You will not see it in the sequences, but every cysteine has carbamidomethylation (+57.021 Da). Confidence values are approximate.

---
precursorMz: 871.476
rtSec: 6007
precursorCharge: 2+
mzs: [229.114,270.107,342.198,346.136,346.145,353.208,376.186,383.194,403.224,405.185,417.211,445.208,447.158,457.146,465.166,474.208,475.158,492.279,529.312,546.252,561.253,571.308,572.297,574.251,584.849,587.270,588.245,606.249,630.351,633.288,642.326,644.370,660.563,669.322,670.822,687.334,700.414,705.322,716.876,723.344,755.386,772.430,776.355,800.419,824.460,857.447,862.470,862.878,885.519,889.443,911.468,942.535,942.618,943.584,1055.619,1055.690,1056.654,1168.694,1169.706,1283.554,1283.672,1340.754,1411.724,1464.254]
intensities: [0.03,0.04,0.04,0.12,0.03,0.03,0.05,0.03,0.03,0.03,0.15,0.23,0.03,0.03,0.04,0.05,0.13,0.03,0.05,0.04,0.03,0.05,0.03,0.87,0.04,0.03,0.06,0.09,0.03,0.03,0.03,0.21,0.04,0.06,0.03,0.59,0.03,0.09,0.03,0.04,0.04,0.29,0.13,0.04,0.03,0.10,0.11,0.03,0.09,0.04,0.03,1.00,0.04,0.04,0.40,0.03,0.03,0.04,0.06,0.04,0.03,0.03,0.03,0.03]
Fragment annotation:
- 346.136: b3+
- 376.186: FVE internal
- 403.224: y3+
- 417.211: a4+
- 445.208: b4+
- 546.252: a5+
- 574.251: b5+
- 584.849: y10++
- 644.370: y5+
- 669.322: b6-H2O+
- 687.334: b6+
- 772.430: y6+
- 800.419: b7+
- 857.447: b8+
- 862.470: p-H2O++
- 885.519: y7+
- 942.535: y8+
- 1055.619: y9+
- 1168.694: y10+
Sequences that fit:
#1 [-17.0265]-QSFVELLGLQQLDLR (99%)
Modifications: cyclisation to pyroglutamate on the N-terminus
Formula: C79H128N20O24
Calculated monoisotopic mass: 1740.9410 Da
Intensity explained: 70%
Bonds covered: 9 of 14
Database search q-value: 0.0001
Precursor neutral mass: 1740.937 Da
Order not fixed by the main ion series: Q1-F3, Q11-L12, D13-R15

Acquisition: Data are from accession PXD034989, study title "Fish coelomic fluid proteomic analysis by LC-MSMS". The peptides come from proteins digested with trypsin. The spectra were recorded on timsTOF Pro.